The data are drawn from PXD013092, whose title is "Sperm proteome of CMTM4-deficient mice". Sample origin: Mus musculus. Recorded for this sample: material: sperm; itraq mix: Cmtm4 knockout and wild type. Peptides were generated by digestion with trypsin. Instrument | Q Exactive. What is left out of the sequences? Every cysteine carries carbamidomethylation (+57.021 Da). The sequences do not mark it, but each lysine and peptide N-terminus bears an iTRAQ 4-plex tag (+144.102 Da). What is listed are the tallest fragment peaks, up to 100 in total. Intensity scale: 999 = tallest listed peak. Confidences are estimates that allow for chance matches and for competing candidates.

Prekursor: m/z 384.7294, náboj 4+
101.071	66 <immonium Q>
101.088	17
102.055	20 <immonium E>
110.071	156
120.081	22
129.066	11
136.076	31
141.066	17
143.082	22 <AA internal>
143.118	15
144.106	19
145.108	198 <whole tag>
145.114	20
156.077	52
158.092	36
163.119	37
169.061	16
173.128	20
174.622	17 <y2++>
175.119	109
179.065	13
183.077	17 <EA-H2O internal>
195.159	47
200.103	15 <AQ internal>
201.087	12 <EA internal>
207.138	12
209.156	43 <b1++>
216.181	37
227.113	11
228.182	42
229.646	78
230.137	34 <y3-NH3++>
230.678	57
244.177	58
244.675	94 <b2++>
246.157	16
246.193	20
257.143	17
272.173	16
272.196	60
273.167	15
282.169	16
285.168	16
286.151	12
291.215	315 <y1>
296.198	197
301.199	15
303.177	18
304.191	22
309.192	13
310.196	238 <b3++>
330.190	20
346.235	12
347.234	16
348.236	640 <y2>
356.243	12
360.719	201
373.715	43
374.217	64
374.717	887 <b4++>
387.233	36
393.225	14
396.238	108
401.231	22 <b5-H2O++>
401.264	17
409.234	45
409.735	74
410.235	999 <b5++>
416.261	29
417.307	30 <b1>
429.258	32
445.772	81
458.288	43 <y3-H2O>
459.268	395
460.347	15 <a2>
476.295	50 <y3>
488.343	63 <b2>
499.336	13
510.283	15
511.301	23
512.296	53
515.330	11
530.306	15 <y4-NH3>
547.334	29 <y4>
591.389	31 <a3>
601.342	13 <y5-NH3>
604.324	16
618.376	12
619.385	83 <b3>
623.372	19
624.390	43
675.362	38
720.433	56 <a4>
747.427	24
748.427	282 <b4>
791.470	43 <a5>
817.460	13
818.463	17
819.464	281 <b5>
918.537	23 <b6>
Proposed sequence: KAMEAVAAQGK
ID confidence: 0.99
Elemental formula: C58[13C]9H118N17[15N]3O18S; Calculated mass: 1534.8867 Da; Precursor error: +1.2 ppm; Share of listed intensity explained: 62%; Bonds covered: 10 of 10; Measured neutral mass: 1534.888 Da